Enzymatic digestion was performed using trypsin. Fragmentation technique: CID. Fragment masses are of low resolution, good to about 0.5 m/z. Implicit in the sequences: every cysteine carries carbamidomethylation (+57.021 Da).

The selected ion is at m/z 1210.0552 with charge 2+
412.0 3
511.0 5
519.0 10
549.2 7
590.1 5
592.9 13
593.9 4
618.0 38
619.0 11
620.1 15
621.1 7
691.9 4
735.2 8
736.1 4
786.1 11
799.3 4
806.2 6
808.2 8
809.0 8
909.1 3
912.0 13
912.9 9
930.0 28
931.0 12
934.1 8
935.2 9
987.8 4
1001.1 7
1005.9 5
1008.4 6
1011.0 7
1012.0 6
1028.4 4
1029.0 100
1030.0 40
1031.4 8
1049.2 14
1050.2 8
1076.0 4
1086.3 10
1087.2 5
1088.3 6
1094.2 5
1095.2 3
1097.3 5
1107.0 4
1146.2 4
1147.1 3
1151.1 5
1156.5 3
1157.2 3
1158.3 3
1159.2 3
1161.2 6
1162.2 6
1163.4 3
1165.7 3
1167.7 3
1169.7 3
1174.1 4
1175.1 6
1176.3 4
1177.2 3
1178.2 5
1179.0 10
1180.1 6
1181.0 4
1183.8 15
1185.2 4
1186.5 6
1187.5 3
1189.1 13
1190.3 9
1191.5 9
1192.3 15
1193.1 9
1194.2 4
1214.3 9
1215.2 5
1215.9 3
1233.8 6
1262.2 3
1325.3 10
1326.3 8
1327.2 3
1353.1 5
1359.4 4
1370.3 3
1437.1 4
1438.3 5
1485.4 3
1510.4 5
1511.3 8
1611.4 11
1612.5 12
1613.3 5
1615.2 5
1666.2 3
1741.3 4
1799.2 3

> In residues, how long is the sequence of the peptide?
Peptide length = 22 residues.

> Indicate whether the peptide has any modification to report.
None.

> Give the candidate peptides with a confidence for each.
EDISSFETGQIYDQADAGGFIR - 99%

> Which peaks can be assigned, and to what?
y5 at 549.2, y6 at 620.1, y7 at 735.2, y8 at 806.2, y9 at 934.1, y10 at 1049.2, y12 at 1325.3, y14 at 1510.4, y15 at 1611.4, b7 at 808.2, b8 at 909.1, b10 at 1094.2, b12 at 1370.3, b13 at 1485.4, y17-18^2 at 935.2, b11-18 at 1189.1, y6 isotope at 621.1, y7 isotope at 736.1, y10 isotope at 1050.2, b10 isotope at 1095.2, y12 isotope at 1326.3, y15 isotope at 1612.5

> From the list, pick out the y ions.
y5, y6, y7, y8, y9, y10, y12, y14 and y15.

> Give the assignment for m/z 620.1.
What appears at m/z 620.1 is y6, namely the last 6 residues (AGGFIR), charge 1+.